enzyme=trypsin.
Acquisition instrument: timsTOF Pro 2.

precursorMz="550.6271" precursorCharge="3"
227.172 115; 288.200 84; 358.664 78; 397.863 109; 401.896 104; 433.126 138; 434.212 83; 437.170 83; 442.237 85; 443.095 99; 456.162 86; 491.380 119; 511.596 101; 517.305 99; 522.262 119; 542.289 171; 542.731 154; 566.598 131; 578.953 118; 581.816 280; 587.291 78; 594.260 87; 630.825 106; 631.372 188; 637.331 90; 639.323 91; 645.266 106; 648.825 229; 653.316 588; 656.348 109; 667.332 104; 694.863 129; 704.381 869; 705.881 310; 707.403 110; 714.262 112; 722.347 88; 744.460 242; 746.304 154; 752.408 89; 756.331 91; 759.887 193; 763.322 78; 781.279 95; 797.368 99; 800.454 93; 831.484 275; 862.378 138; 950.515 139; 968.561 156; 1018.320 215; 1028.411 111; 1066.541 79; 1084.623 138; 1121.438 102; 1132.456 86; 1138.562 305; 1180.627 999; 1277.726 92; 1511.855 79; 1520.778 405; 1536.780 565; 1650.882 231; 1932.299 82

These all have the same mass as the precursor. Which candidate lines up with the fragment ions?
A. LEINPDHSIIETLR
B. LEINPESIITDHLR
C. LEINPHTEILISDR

A, i.e. LEINPDHSIIETLR.

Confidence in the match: confident, 99%
Ion assignments:
ion	m/z
y2 +LR	288.200
y5 +IET	631.372
y6 +I	744.460
y7 +S	831.484
y8 +H	968.561
y9 2+ +D	542.289
y10 +P	1180.627
y12 2+ +IN	704.381
y13 +E	1536.780
y9-NH3	1066.541
y10-H2O 2+	581.816
y11-NH3 2+	639.323
y13-H2O 2+	759.887